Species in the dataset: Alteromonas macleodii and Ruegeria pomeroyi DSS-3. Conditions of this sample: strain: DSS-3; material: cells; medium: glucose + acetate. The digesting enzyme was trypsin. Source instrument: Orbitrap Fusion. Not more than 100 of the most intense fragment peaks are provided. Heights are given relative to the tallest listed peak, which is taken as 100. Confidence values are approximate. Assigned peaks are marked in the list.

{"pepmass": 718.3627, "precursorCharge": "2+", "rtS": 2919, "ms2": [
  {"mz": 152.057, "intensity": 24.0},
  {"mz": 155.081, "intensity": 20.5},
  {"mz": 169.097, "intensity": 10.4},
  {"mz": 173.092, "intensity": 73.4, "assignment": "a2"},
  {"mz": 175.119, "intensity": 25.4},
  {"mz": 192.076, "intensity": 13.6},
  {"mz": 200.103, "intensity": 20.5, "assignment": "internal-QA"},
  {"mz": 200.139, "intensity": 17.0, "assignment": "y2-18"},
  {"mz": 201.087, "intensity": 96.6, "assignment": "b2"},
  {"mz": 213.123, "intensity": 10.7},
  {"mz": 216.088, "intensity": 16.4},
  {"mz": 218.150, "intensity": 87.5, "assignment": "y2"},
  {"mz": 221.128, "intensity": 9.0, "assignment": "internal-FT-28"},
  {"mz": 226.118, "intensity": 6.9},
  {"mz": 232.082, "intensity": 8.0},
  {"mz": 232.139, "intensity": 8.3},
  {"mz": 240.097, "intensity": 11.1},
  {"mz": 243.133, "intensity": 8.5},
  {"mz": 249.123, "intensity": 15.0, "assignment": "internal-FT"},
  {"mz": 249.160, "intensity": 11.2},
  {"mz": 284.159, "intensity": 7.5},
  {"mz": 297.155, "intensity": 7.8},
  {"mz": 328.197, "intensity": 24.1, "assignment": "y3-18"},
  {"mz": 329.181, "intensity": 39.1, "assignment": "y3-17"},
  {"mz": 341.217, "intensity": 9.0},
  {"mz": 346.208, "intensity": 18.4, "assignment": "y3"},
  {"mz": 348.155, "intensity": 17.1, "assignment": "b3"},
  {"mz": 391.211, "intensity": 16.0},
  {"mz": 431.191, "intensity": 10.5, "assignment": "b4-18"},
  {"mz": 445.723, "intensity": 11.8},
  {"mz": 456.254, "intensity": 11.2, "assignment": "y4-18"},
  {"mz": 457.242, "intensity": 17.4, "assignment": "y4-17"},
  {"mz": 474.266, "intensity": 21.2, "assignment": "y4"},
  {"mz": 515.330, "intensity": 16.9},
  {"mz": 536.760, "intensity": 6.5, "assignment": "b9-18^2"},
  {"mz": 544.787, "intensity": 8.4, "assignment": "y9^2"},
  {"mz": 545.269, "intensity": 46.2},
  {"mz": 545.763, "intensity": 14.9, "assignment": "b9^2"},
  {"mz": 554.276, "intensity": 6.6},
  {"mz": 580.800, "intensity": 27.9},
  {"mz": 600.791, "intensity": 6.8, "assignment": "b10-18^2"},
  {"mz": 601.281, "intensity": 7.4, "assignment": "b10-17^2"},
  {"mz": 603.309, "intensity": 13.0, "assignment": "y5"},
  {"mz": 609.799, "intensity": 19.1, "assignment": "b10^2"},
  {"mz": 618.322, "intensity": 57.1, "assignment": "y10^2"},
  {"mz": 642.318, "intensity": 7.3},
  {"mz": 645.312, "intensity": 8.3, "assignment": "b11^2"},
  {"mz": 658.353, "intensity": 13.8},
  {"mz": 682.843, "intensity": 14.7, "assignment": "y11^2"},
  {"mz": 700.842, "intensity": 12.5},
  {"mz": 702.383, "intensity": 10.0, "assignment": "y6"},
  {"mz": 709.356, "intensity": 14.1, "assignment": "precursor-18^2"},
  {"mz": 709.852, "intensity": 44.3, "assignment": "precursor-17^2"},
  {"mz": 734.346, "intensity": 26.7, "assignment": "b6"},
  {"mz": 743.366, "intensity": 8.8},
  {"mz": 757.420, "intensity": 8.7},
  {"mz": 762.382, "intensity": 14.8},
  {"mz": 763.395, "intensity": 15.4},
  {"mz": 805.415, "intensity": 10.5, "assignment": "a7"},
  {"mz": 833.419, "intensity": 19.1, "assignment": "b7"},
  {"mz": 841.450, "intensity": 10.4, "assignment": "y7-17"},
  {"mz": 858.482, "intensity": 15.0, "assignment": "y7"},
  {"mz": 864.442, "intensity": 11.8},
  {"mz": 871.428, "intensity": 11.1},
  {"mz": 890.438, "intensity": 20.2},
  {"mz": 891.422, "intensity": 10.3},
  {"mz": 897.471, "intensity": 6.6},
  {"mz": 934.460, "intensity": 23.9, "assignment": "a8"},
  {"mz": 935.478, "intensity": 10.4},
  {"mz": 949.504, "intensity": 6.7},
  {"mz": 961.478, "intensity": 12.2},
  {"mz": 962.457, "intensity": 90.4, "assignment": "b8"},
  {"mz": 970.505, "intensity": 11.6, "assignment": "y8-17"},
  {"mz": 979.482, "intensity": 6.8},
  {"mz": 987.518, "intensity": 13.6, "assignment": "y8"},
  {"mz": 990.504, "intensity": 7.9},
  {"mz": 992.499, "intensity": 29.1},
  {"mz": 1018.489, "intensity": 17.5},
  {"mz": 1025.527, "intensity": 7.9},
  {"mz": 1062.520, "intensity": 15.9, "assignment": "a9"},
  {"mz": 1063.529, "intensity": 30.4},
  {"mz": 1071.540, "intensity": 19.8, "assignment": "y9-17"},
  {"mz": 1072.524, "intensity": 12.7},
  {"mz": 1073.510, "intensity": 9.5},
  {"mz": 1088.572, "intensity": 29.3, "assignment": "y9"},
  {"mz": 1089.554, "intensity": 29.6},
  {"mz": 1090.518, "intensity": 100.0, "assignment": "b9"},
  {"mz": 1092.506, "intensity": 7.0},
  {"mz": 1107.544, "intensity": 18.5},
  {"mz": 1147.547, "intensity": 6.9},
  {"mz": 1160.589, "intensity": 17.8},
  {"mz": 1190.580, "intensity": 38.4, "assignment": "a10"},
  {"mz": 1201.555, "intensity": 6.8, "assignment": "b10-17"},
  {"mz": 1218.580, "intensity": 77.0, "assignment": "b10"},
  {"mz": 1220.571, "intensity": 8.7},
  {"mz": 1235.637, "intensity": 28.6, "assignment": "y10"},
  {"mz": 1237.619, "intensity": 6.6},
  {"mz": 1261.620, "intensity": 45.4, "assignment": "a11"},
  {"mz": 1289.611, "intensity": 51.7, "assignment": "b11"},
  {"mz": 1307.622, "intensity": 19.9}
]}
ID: AEFTERVEQQAK
Probability: 99%
Mods: none
Calculated monoisotopic mass: 1434.7103 Da
Matched intensity: 65%
Bond coverage: 11 of 11
Protein: cysteine-S-conjugate beta-lyase (SPO3220, Q5LNI4)
Taxon: Ruegeria pomeroyi
Observed mass: 1434.711 Da
Order taken from the database: none
Likely interfering peptide: LYPAGATTNSASGVK (2+, m/z 718.87): y8 763.395, y9 864.442, y10 935.478, y11 992.499, y13 1160.589